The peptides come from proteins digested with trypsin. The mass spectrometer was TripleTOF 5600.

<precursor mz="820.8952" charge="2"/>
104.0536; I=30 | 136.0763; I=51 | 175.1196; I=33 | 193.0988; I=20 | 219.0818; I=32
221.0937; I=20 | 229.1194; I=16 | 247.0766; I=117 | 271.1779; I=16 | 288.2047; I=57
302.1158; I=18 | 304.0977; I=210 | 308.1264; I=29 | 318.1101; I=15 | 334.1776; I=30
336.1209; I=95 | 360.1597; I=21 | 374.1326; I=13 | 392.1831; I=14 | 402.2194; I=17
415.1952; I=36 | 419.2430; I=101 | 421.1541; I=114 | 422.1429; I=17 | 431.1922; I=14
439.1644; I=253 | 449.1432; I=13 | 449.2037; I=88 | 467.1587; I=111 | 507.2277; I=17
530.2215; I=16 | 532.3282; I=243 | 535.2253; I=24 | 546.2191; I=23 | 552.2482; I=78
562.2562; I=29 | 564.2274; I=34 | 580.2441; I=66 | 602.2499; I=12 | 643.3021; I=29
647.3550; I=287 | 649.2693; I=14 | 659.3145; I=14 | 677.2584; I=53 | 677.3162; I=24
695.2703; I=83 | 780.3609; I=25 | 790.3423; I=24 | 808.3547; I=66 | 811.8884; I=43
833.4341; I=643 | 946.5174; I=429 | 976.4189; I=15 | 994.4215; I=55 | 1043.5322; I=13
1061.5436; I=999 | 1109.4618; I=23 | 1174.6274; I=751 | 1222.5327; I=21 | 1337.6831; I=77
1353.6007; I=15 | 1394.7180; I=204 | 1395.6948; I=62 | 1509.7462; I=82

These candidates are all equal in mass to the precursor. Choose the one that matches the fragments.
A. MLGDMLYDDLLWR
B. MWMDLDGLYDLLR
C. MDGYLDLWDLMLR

Candidate C: MDGYLDLWDLMLR.

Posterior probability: 0.99
Labelled peaks: y8 = 1061.5436, y9 = 1174.6274, y6 = 833.4341, y7 = 946.5174, y5 = 647.3550, a4 = 439.1644, y4 = 532.3282, b3 = 304.0977, y11 = 1394.7180, b2 = 247.0766, b4 = 467.1587, y3 = 419.2430, internal-DGY = 336.1209, internal-DGYL = 449.2037, b6 = 695.2703, y12 = 1509.7462, a5 = 552.2482, y10 = 1337.6831, b7 = 808.3547, b5 = 580.2441, y2 = 288.2047, b8 = 994.4215, b6-18 = 677.2584, immonium Y = 136.0763, p-18(2+) = 811.8884, internal-DLW = 415.1952, y1 = 175.1196, a2 = 219.0818, internal-GYL = 334.1776, immonium M = 104.0536, a7 = 780.3609, b7-18 = 790.3423, b9 = 1109.4618, internal-DLM = 360.1597, b10 = 1222.5327, internal-GY-28 = 193.0988, internal-GY = 221.0937, internal-WD = 302.1158, y3-17 = 402.2194, internal-DLWD = 530.2215, internal-LD = 229.1194, y2-17 = 271.1779, b11 = 1353.6007, b8-18 = 976.4189, internal-YLD = 392.1831, b4-18 = 449.1432, y8-18 = 1043.5322